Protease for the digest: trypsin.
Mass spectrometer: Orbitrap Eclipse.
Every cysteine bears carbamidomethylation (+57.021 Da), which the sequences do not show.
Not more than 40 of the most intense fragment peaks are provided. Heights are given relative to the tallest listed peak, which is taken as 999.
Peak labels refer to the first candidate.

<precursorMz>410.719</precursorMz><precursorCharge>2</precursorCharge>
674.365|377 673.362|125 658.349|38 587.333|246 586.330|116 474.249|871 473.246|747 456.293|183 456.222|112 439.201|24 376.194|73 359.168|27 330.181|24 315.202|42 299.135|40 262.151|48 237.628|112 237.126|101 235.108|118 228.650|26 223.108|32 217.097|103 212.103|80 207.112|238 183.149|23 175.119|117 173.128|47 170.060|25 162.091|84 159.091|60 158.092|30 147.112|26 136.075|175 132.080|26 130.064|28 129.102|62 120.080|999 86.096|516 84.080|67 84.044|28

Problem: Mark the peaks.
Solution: y1+ +R 175.119, y2+ +S 262.151, y3+ +N 376.194, y4+ +P 473.246, y4++ 237.126, y5+ +L 586.330, y6+ +S 673.362, b2+ +FS 235.108, y1-NH3+ 158.092, y3-NH3+ 359.168, y4-NH3+ 456.222, b2-H2O+ 217.097, b3-H2O+ 330.181, a2+ 207.112, internal PN 212.103, internal PNS 299.135, Imm-L/I 86.096, Imm-F 120.080

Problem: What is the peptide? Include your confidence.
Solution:
  FSLPNSR, 99%